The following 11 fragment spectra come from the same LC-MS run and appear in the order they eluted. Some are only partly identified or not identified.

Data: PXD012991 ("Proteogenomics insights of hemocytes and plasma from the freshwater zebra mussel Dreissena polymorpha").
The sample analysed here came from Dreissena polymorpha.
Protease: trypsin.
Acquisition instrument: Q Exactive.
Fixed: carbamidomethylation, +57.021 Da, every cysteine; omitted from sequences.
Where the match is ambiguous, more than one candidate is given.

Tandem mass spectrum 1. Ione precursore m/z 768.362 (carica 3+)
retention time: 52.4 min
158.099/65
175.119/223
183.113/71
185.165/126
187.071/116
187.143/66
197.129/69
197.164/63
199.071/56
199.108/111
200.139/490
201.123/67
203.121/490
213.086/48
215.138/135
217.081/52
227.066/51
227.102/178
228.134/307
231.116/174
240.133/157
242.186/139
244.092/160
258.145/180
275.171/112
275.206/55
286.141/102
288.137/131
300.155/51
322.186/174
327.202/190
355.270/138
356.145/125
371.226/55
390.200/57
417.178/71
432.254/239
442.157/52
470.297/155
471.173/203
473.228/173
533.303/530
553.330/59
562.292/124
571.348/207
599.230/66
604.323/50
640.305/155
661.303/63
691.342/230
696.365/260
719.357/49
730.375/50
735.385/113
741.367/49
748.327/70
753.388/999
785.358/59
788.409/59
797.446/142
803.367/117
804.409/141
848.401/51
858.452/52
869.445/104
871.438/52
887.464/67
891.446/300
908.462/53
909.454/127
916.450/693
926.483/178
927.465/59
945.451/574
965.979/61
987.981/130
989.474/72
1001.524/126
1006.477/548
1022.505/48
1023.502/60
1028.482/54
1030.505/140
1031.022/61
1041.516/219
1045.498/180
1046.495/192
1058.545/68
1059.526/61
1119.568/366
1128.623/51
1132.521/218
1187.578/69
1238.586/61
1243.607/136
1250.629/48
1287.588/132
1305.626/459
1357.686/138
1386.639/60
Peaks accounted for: y4 = 432.25, y5 = 533.30, y6 = 696.37, y7 = 753.39, y8 = 916.45, y9 = 1045.50, y10 = 1132.52, b2 = 242.19, b3 = 355.27, b4 = 470.30, b5 = 571.35, b7 = 797.45, b8 = 926.48, b9 = 1041.52, b14^2 = 803.37, y7-H2O = 735.39, b5-H2O = 553.33, b8-H2O = 908.46, b8-NH3 = 909.45, b9-H2O = 1023.50, b11-H2O = 1238.59, int(PEE) = 356.15, int(PEED) = 471.17, int(PEEDQ) = 599.23, y9+i = 1046.50
Call: KLIDTPEEDQSEYGYTGSRI selected as M+2
Est. probability: 0.70
Also possible: KLIDTPEEDQ[Deamidated]SEYGYTGSRI selected as M+1, 0.20
Species: Dreissena polymorpha

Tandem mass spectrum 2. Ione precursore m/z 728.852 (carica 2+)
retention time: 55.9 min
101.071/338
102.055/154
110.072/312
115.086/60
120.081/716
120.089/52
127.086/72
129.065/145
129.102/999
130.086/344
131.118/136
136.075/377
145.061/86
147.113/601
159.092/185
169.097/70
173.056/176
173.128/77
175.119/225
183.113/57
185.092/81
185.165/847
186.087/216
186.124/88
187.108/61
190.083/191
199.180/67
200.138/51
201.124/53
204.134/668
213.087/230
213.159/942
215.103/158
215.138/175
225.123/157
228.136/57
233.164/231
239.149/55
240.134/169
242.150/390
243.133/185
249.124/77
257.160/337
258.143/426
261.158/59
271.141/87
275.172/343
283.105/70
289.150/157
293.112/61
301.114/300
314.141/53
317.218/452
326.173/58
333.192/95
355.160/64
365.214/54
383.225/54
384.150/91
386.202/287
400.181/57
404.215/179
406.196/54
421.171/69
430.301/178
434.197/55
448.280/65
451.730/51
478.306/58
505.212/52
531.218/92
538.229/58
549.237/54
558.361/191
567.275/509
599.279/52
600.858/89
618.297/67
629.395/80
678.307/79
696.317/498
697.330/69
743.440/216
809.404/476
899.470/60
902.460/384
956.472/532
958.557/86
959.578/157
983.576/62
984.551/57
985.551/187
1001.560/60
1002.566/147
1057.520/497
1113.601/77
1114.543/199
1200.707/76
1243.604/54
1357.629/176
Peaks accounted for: y1 = 147.11, y2 = 275.17, y3 = 404.22, y4 = 567.28, y5 = 696.32, y6 = 809.40, y7 = 956.47, y8 = 1057.52, y11 = 1357.63, b2 = 215.10, b4 = 400.18, y1-H2O = 129.10, y1-NH3 = 130.09, y2-H2O = 257.16, y2-NH3 = 258.14, y3-H2O = 386.20, y5-H2O = 678.31, a2 = 187.11, int(N[Deamidated]GQ) = 301.11, int(LEY) = 406.20, int(YEQ) = 421.17, Q immonium = 101.07, E immonium = 102.06, F immonium = 120.08, Y immonium = 136.08
Call: VN[Deamidated]GQTFLEYEQK
Est. probability: 0.99
Species: Dreissena polymorpha

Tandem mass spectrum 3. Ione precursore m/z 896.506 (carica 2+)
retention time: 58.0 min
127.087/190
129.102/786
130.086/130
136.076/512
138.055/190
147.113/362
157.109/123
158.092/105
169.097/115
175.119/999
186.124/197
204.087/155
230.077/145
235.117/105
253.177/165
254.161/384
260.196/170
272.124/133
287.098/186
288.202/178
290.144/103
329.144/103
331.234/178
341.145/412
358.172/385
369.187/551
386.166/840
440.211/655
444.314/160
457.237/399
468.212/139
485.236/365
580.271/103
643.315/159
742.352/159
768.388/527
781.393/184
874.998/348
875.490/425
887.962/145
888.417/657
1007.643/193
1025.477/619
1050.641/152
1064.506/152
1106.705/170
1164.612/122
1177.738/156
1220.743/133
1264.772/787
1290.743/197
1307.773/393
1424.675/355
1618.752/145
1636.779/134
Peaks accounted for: y1 = 147.11, y2 = 260.20, y3 = 331.23, y4 = 444.31, y9 = 1050.64, y11 = 1220.74, y12 = 1307.77, b3 = 272.12, b4 = 386.17, b5 = 485.24, b11 = 1064.51, y1-NH3 = 130.09, y12-NH3 = 1290.74, b5-NH3 = 468.21, a2 = 129.10, a4 = 358.17, a5 = 457.24, int(GDN) = 287.10, int(DNV) = 329.14
Call: VGDNVSAVNAHLK[Carbamyl]LALK
Est. probability: 0.80
Also possible: something else, 0.20

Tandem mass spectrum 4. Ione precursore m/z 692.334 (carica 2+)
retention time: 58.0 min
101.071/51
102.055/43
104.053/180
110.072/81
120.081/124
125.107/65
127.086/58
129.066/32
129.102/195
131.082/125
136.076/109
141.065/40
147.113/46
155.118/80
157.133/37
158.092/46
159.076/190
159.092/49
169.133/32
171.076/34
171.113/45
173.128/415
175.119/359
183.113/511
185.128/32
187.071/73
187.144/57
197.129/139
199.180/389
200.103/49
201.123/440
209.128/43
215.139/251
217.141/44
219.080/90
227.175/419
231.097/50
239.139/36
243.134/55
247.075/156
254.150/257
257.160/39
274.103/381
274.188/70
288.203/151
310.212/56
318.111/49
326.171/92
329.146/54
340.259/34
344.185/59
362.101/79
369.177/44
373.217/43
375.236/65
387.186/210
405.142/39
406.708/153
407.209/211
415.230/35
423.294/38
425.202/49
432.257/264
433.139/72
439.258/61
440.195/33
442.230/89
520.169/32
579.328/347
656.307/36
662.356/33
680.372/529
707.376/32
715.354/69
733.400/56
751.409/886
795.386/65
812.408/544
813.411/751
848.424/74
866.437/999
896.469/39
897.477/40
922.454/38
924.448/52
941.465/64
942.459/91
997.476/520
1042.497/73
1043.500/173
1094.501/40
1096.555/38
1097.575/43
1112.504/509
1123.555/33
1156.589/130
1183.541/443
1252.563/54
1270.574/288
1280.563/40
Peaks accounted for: none made
Call: no reliable match

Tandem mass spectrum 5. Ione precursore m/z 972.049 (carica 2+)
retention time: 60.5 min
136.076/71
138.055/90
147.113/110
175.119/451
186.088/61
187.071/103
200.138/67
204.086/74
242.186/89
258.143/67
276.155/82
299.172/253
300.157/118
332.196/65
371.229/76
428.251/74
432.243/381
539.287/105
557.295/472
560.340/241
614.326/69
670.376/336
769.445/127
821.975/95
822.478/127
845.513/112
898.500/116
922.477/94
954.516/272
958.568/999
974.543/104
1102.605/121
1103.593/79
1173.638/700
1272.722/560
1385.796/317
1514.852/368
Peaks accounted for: y1 = 147.11, y2 = 276.16, y4 = 432.24, y5 = 560.34, y8 = 845.51, y9 = 974.54, y10 = 1102.61, y11 = 1173.64, y12 = 1272.72, y13 = 1385.80, y14 = 1514.85, y15^2 = 821.98, b2 = 187.07, b3 = 300.16, b4 = 428.25, b5 = 557.30, b6 = 670.38, b7 = 769.45, b17^2 = 898.50, y2-H2O = 258.14, b5-H2O = 539.29, b8-H2O = 822.48, int(LK) = 242.19, int(VAQ) = 299.17, int(LKE) = 371.23
Call: DALKEIVAQEATLKGVEK selected as M+1
Est. probability: 0.99
Species: Dreissena polymorpha

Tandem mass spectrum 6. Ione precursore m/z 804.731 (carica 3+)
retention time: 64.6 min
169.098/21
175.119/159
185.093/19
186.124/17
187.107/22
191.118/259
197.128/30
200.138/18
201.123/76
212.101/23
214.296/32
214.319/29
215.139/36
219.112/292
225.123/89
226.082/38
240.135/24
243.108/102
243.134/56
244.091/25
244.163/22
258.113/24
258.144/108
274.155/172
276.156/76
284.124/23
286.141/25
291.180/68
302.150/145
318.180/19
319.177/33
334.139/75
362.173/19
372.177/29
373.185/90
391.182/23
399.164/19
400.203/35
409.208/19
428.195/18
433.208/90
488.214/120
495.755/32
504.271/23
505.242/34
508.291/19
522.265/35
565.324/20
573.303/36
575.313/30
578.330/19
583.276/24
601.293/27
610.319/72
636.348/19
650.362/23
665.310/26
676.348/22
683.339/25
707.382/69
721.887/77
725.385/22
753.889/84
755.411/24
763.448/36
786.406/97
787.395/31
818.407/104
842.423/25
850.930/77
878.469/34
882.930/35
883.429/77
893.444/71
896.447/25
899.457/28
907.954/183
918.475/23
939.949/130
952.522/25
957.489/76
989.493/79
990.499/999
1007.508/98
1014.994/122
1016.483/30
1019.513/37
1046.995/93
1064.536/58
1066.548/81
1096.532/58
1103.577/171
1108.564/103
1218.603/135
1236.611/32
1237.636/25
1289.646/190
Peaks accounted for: y1 = 175.12, y14^2 = 725.39, y15^2 = 753.89, y16^2 = 818.41, y17^2 = 882.93, y18^2 = 939.95, y19^2 = 989.49, y20^2 = 1047.00, y21^2 = 1096.53, b2 = 219.11, b3 = 318.18, b4 = 433.21, y8-NH3 = 918.48, y15-CH4SO^2 = 721.89, y16-CH4SO^2 = 786.41, y17-CH4SO^2 = 850.93, y18-CH4SO^2 = 907.95, y19-CH4SO^2 = 957.49, y20-CH4SO^2 = 1014.99, y21-CH4SO^2 = 1064.54, a2 = 191.12, int(FVD) = 362.17, y17^2+i = 883.43
Call: AFVDVNEEGTEAAAATAATIM[Oxidation]RR selected as M+2
Est. probability: 0.90
Species: Dreissena polymorpha

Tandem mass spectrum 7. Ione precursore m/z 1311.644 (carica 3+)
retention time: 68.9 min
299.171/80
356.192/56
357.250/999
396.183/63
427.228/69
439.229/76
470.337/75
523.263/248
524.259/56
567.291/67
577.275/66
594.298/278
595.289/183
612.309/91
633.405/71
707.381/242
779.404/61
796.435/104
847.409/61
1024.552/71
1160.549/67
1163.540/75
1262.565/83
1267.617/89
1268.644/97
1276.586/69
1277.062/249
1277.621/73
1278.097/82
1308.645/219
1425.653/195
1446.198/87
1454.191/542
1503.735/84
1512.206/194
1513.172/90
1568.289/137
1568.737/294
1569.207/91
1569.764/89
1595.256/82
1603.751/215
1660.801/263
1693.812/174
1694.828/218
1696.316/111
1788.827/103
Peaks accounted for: y3 = 357.25, y4 = 470.34, y5 = 633.41, y11 = 1308.65, y14 = 1693.81, y14^2 = 847.41, y24^2 = 1425.65, y25^2 = 1454.19, y28^2 = 1603.75, b8 = 612.31, b10 = 796.44, b12 = 1024.55, y9-NH3^2 = 567.29, y28-NH3^2 = 1595.26, b7-H2O = 523.26, b8-H2O = 594.30, b8-NH3 = 595.29, b9-H2O = 707.38, b10-NH3 = 779.40, int(GGLA) = 299.17, int(QIN) = 356.19, y14+i = 1694.83
Call: GAGQGGLALAIDGPAETQINCKDNRDGTCEVEYIPIK selected as M+2
Est. probability: 0.80
Also possible: something else, 0.20

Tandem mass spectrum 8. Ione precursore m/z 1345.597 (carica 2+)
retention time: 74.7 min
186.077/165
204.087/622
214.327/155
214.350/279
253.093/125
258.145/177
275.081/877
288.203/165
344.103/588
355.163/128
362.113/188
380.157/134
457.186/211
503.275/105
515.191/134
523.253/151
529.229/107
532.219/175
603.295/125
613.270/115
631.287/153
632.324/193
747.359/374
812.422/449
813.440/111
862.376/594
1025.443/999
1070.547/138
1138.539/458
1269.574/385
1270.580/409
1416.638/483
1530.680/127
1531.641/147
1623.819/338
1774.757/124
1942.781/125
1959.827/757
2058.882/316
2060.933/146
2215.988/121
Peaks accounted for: y5 = 632.32, y6 = 747.36, y7 = 862.38, y8 = 1025.44, y10 = 1269.57, y11 = 1416.64, y12 = 1530.68, y16 = 1959.83, y17 = 2058.88, b2 = 275.08, b3 = 362.11, b5 = 532.22, b6 = 631.29, y2-H2O = 258.15, b3-H2O = 344.10, b4-H2O = 457.19, b5-NH3 = 515.19, a6 = 603.30, y10+i = 1270.58
Call: NCSLGVVGEDQNFMIYDDEQVEK selected as M+1
Est. probability: 0.99
Species: Dreissena polymorpha

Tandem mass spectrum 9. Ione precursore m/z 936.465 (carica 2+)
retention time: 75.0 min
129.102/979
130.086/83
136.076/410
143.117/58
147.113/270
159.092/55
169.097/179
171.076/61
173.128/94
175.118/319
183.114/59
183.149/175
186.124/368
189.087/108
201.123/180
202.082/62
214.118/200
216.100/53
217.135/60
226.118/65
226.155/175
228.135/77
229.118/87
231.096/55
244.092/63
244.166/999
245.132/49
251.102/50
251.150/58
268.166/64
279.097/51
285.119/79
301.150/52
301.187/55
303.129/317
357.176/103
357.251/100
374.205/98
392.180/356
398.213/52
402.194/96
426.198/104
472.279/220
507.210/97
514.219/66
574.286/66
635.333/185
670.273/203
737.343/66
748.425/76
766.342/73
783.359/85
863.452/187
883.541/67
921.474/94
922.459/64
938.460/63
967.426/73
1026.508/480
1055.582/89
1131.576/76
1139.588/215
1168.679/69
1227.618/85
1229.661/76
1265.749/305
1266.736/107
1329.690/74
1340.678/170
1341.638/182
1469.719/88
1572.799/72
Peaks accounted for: y1 = 147.11, y2 = 244.17, y3 = 357.25, y4 = 472.28, y5 = 635.33, y6 = 748.43, y7 = 863.45, y8 = 1026.51, y9 = 1139.59, y11 = 1340.68, y12 = 1469.72, b2 = 189.09, b3 = 303.13, b4 = 402.19, y1-H2O = 129.10, y1-NH3 = 130.09, y2-H2O = 226.16, b2-H2O = 171.08, b3-H2O = 285.12, b5-NH3 = 514.22, a4 = 374.21, int(SNV) = 301.15, int(IYD) = 392.18, int(DLYD) = 507.21, Y immonium = 136.08
Call: TSNVENSIYDLYDIPK selected as M+1
Est. probability: 0.90

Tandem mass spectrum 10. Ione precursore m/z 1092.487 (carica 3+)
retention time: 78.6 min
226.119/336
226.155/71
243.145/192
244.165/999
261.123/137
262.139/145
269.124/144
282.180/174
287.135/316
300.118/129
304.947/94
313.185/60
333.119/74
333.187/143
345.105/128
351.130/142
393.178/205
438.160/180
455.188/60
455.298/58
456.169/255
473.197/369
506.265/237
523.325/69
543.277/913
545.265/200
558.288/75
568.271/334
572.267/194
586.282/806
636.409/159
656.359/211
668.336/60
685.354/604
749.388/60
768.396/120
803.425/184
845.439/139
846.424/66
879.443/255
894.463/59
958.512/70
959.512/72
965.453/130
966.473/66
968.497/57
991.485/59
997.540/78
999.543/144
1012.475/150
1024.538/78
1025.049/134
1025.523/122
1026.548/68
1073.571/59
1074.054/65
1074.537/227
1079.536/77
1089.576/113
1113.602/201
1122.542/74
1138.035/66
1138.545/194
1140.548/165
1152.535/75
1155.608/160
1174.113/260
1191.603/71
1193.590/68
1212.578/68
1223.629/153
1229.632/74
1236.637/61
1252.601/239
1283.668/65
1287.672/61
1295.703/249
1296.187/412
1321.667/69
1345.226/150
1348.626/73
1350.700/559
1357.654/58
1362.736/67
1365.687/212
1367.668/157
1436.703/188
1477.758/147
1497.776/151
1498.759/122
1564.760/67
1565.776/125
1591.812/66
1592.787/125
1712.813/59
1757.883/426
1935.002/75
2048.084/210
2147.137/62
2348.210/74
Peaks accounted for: y2 = 262.14, y3 = 393.18, y4 = 506.27, y6 = 768.40, y8 = 1012.48, y9 = 1140.55, y11 = 1350.70, y12 = 1497.78, y12^2 = 749.39, y14 = 1757.88, y14^2 = 879.44, y19^2 = 1138.04, y22^2 = 1348.63, b3 = 287.14, y9-H2O = 1122.54, y10-NH3 = 1236.64, b3-H2O = 269.12, y19^2+i = 1138.55
Call: NTAYECNFGAMEEPYFPIKEDYVLMDK selected as M+1
Est. probability: 0.90
Species: Dreissena polymorpha

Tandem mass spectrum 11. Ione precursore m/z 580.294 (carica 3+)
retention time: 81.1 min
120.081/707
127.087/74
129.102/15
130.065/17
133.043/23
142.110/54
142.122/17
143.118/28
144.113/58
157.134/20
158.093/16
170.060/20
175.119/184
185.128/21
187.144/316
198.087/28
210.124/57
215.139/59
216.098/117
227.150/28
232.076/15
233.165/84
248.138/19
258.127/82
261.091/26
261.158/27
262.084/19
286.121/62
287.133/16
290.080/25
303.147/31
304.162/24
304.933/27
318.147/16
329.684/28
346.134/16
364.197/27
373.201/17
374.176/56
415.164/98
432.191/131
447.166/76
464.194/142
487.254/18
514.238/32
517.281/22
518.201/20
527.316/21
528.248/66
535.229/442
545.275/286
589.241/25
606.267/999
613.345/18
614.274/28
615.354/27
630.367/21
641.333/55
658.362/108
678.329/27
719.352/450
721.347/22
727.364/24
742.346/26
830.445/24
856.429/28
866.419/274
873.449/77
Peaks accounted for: y1 = 175.12, y2 = 304.16, y3 = 464.19, y4 = 535.23, y5 = 606.27, y6 = 719.35, y7 = 866.42, b2 = 303.15, b3 = 432.19, b4 = 545.28, b5 = 658.36, b5^2 = 329.68, b6^2 = 373.20, b7 = 873.45, y1-NH3 = 158.09, y2-NH3 = 287.13, y3-NH3 = 447.17, y4-NH3 = 518.20, y5-NH3 = 589.24, b2-NH3 = 286.12, b3-NH3 = 415.16, b4-NH3 = 528.25, b5-NH3 = 641.33, b6-H2O^2 = 364.20, b7-NH3 = 856.43, a1 = 144.11, a4 = 517.28, a5 = 630.37, int(LA-CO) = 157.13, int(LA) = 185.13, int(SQ-H2O) = 198.09, int(SQ) = 216.10, int(AC) = 232.08, int(FL-CO) = 233.17, int(ME) = 261.09, int(FL) = 261.16, int(CE-CO) = 262.08, int(CE) = 290.08, int(MEL) = 374.18, F immonium = 120.08, C(cam) immonium = 133.04
Call: [Carbamyl]-KMELISQFLAACER
Est. probability: 0.65
Also possible: K[Carbamyl]MELISQFLAACER, 0.25
Species: Dreissena polymorpha